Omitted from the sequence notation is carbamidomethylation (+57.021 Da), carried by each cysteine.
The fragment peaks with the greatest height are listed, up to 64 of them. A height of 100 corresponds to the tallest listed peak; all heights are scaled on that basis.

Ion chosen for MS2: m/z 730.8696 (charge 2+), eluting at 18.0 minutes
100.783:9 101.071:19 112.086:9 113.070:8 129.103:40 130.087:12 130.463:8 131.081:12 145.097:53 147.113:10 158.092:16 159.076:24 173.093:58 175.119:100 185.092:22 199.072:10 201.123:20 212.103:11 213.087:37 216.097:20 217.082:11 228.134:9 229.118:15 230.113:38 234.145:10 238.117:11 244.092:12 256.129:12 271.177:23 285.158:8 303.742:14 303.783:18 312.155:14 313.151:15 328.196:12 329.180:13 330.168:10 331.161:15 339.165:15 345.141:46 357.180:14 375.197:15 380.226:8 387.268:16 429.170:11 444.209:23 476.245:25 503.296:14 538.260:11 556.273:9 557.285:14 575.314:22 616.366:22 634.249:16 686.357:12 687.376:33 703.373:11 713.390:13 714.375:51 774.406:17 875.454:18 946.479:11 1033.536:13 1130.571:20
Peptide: TAGTPSATAQVTGGNK, probability 99%
Chemical formula: C59H101N19O24; Monoisotopic mass: 1459.7267 Da; Mass error: -1.4 ppm; Explained intensity: 41%; Backbone bonds with an ion: 12 of 15; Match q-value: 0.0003; Source protein: Tryptophan--tRNA ligase, mitochondrial (TrpRS-m, Q9VVL8); Residues: 42-57; Order not fixed by the main ion series: T1-A2, G13-N15
Peak annotations:
- 101.071: imm Q
- 129.103: y1-18
- 130.087: y1-17
- 145.097: a2
- 147.113: y1
- 173.093: b2
- 212.103: b3-18
- 216.097: int TGG
- 230.113: b3
- 238.117: int GTP-18
- 256.129: int GTP
- 313.151: b4-18
- 329.180: int QVT
- 331.161: b4
- 375.197: y4
- 476.245: y5
- 556.273: int PSATAQ
- 557.285: y12-17^2
- 575.314: y6
- 686.357: y7-17
- 703.373: y7
- 774.406: y8
- 875.454: y9
- 946.479: y10
- 1033.536: y11
- 1130.571: y12

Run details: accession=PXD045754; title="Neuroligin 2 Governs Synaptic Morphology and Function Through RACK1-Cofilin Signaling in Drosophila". This sample is of Drosophila melanogaster origin. Sample details: extract: affinity pull-down. The proteins had been digested by trypsin. Setup: Q Exactive, HCD.